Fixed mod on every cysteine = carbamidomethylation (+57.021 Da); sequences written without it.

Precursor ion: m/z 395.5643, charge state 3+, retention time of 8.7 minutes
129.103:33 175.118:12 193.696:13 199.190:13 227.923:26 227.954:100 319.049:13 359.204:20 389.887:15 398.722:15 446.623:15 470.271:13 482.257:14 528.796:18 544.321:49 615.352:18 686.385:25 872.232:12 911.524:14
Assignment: KELQAAGKSPR, 99%
Mods: none | Formula: C50H89N17O16 | Error: +3.2 ppm | Share of listed intensity explained: 45% | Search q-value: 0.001 | Measured neutral mass: 1183.671 Da
Peak assignments: {"175.118": "y(1) +R", "359.204": "y(3) +SP", "544.321": "y(5) +GK", "615.352": "y(6) +A", "686.385": "y(7) +A", "528.796": "y(10)++ +ELQ", "470.271": "y(4)-NH3", "398.722": "y(8)-H2O++", "482.257": "b(4)-NH3", "389.887": "parent-NH3+++"}

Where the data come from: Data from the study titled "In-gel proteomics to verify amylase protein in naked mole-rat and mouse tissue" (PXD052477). Species listed for the study: Mus musculus and Heterocephalus glaber. Sample conditions: extract: in-gel tryptic digest. Digested with trypsin. Acquired on Orbitrap Exploris 480 with HCD.